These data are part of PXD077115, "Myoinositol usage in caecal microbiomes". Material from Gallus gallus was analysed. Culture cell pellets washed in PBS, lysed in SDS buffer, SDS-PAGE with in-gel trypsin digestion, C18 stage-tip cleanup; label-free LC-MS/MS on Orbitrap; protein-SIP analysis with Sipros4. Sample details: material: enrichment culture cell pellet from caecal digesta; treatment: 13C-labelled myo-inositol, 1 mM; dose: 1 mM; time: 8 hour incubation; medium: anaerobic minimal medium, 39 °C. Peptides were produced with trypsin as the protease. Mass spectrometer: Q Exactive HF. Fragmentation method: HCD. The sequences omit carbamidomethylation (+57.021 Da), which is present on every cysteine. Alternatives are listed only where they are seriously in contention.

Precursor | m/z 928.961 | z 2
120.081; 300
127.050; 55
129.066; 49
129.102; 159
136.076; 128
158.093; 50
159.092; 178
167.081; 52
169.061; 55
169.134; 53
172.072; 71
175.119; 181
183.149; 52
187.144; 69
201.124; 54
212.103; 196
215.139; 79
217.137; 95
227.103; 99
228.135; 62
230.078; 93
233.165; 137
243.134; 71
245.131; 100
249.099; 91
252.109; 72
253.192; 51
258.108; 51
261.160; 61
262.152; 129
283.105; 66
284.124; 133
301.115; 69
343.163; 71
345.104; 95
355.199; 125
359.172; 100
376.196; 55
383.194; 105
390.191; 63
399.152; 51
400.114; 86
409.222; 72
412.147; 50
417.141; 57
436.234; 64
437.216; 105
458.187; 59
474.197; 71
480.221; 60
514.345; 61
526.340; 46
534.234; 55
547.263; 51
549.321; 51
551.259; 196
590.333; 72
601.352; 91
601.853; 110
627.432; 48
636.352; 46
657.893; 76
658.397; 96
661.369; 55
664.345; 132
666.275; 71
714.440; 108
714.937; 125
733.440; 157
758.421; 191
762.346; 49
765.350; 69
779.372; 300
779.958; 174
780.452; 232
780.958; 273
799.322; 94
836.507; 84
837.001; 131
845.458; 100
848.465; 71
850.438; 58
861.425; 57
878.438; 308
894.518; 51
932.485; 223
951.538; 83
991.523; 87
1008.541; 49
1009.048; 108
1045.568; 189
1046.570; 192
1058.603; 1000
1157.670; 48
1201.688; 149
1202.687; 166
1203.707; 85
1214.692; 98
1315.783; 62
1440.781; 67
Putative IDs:
* WDDPEGVPIDAIIFGGR [very strong, 99%]
Modified residues: none | Bond coverage: 9 of 16 | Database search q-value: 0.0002 | Protein match: Phosphoenolpyruvate carboxykinase [GTP], mitochondrial (PCK2, P21642) | Neutral mass: 1855.907 Da
Labelled peaks: 120.08 [imm(F)], 158.09 [y1-NH3], 159.09 [imm(W)], 175.12 [y1], 284.12 [int PEG], 383.19 [int PEGV], 399.15 [int DPEG], 417.14 [b3], 436.23 [y4], 549.32 [y5], 733.44 [y7], 799.32 [b7], 848.47 [y8], 1058.60 [y10], 1157.67 [y11], 1214.69 [y12], 1440.78 [y14]